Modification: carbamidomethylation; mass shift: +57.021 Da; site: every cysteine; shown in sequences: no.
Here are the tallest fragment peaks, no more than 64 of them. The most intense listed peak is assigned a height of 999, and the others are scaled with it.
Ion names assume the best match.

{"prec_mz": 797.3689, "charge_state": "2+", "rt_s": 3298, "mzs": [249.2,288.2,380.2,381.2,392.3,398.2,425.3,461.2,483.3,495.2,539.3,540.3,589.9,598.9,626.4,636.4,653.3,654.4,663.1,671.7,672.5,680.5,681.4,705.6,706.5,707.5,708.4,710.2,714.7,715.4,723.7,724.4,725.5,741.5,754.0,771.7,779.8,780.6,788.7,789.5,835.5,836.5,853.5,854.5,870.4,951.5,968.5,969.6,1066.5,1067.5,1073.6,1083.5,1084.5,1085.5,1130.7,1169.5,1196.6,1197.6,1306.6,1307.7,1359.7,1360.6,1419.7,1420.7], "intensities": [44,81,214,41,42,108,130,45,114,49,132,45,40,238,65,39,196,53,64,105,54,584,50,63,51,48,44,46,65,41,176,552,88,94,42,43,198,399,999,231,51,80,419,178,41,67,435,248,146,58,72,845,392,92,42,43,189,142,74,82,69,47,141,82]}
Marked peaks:
- y2 +LR, 288.2
- y3 +H, 425.3
- y4 +N, 539.3
- y5 +N, 653.3
- y6 +A, 724.4
- y7 +E, 853.5
- y8 +D, 968.5
- y9 +D, 1083.5
- y10 +I, 1196.6
- y10++, 598.9
- y11 +Y, 1359.7
- y11++, 680.5
- b3 +FSY, 398.2
- b5 +ID, 626.4
- b6 +D, 741.5
- b7 +E, 870.4
- b10 +ANN, 1169.5
- b11 +H, 1306.6
- b12 +L, 1419.7
- y5-NH3, 636.4
- y7-H2O, 835.5
- y7-NH3, 836.5
- y8-NH3, 951.5
- y9-NH3, 1066.5
- y10-H2O++, 589.9
- b3-H2O, 380.2
- a4, 483.3
- parent-H2O++, 788.7
- y4 isotope, 540.3
- y5 isotope, 654.4
- y6 isotope, 725.5
- y7 isotope, 854.5
- y8 isotope, 969.6
- y9-NH3 isotope, 1067.5
- y9 isotope, 1084.5
- y10 isotope, 1197.6
- y11 isotope, 1360.6
- b12 isotope, 1420.7
ID: FSYIDDEANNHLR
P(correct): 0.99
Precursor mass error: +0.8 ppm
Matched intensity: 77%
Cleavages seen: 11 of 12
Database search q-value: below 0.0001
Organism: Staphylococcus aureus
Measured neutral mass: 1592.723 Da

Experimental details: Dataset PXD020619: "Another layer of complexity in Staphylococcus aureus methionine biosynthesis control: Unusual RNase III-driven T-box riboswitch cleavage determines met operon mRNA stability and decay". Derived from Staphylococcus aureus subsp. aureus str. Newman. Experimental condition: strain: Newman; material: cells; medium: chemically defined medium without methionine; treatment: methionine addition after methionine deprivation; dose: 10 mM methionine; time: 240 min after methionine addition; method: Orbitrap Elite, label-free. Protease: trypsin. Fragmentation was done with CID. Fragments were measured at unit resolution, so match them within 0.5 m/z.